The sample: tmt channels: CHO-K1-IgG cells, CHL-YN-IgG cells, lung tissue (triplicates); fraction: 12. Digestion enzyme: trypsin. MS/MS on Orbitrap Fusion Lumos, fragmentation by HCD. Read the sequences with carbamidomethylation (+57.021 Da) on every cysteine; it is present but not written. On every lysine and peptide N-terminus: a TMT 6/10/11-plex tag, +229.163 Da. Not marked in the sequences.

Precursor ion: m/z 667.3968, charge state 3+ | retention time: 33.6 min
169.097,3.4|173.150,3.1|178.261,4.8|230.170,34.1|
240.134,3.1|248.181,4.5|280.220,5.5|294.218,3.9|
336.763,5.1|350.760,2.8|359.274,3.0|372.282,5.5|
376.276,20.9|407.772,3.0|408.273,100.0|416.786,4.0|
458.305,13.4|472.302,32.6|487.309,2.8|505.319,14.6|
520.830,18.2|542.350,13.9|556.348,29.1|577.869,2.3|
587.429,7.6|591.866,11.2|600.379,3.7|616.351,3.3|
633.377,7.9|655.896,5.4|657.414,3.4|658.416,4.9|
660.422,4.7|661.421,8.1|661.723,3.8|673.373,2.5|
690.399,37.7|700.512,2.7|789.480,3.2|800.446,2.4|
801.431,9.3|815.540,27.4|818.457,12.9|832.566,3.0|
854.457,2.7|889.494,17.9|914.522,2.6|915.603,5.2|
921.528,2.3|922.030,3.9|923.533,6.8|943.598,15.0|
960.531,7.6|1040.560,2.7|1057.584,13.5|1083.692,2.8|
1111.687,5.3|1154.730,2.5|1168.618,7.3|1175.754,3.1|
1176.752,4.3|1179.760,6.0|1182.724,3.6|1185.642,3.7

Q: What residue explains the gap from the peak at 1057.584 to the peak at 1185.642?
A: Observed difference: 128.058. Matching residue: glutamine (Q). Residue mass: 128.059.

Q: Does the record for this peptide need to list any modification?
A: Negative.

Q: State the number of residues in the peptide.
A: 12 residues.

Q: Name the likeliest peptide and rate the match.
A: KLDQPAAQGQEK (99%)

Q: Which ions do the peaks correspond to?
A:
* 376.276 = y1 +K
* 505.319 = y2 +E
* 633.377 = y3 +Q
* 690.399 = y4 +G
* 818.457 = y5 +Q
* 889.494 = y6 +A
* 960.531 = y7 +A
* 1057.584 = y8 +P
* 1185.642 = y9 +Q
* 587.429 = b1 +K
* 294.218 = b1++
* 700.512 = b2 +L
* 350.760 = b2++
* 815.540 = b3 +D
* 408.273 = b3++
* 943.598 = b4 +Q
* 472.302 = b4++
* 520.830 = b5++ +P
* 1111.687 = b6 +A
* 556.348 = b6++
* 1182.724 = b7 +A
* 591.866 = b7++
* 655.896 = b8++ +Q
* 487.309 = y2-H2O
* 616.351 = y3-NH3
* 673.373 = y4-NH3
* 800.446 = y5-H2O
* 801.431 = y5-NH3
* 1040.560 = y8-NH3
* 1168.618 = y9-NH3
* 915.603 = a4
* 1083.692 = a6
* 1154.730 = a7
* 661.723 = prec-NH3+++
* 169.097 = internal PA
* 240.134 = internal PAA
* 230.170 = intact tag

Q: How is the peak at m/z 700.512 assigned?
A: You are looking at b2 at m/z 700.512, which corresponds to the first 2 residues (KL), charge 1+.